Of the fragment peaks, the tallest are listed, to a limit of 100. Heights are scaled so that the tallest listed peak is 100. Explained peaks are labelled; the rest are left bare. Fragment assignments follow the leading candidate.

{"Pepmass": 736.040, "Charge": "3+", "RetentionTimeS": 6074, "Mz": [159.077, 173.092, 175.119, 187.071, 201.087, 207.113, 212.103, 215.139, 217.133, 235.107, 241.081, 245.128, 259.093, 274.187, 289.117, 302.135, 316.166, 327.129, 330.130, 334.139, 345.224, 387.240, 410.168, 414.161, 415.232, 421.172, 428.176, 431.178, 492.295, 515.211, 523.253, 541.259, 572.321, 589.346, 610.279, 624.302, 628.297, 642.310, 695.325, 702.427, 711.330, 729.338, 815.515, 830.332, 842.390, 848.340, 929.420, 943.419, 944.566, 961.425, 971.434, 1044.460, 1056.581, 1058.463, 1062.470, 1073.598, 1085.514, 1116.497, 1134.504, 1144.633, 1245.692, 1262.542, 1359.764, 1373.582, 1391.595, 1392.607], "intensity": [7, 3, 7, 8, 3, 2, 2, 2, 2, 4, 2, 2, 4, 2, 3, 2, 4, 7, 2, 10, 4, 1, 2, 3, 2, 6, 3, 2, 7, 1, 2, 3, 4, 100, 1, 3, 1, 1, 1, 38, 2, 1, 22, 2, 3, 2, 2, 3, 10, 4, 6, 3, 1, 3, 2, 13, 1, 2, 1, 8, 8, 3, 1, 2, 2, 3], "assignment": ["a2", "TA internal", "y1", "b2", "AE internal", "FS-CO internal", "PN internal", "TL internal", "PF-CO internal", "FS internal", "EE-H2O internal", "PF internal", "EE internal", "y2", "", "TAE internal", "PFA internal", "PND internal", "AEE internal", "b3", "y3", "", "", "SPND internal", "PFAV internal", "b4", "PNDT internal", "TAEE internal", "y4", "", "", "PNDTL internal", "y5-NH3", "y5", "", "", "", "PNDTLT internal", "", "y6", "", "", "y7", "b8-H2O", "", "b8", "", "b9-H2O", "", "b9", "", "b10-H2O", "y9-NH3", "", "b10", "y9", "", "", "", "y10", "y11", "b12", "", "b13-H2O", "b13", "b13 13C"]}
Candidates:
1. DAFSPNDTLTAEEILPFAVR - 99%
Modified residues: none; Calculated mass: 2205.0954 Da; Intensity explained: 87%; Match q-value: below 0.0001; Taxon: Sordaria macrospora; Residues the ladder does not order: D1-A2, P5-T8

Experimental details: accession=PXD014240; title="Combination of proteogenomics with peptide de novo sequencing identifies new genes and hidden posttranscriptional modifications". organism=Sordaria macrospora. Sample details: strain: R19027 (wild type); genotype: wild type; genome: PRJNA391581; material: mycelium; time: 7 days; medium: BMM liquid medium; method: trypsin digestion, pH 8. Protein digestion was performed with trypsin.